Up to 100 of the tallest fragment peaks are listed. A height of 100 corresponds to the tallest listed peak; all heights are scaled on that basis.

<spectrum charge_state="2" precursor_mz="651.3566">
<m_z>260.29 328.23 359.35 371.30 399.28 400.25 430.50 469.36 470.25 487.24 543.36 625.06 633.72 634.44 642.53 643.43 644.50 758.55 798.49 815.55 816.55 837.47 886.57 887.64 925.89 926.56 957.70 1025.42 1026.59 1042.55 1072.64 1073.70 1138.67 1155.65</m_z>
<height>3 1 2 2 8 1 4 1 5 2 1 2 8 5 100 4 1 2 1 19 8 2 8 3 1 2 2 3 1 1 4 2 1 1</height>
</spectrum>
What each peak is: y2 at 260.29, y3 at 359.35, b4-NH3 at 399.28, b4-NH3 iso1 at 400.25, y4 at 430.50, b5-NH3 at 470.25, b5 at 487.24, parent-H2O 2+ at 642.53, y7 at 758.55, y8 at 815.55, y8 iso1 at 816.55, y9 at 886.57, y9 iso1 at 887.64, b11-NH3 at 1025.42, b11-NH3 iso1 at 1026.59, b11 at 1042.55, y11 at 1072.64, y11 iso1 at 1073.70, b12-NH3 at 1138.67
Likeliest peptide: QTDAAGNTLAVIK (99%)
Modifications: none | Elemental formula: C55H96N16O20 | Monoisotopic mass: 1300.6987 Da | Intensity explained: 84% | Bonds covered: 7 of 12 | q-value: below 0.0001 | Observed mass: 1300.699 Da

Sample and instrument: Species listed for the study: Bathymodiolus thermophilus and Bathymodiolus azoricus. The sample: material: gill tissue. Peptides were generated by digestion with trypsin. Fragment m/z values are accurate only to about 0.5.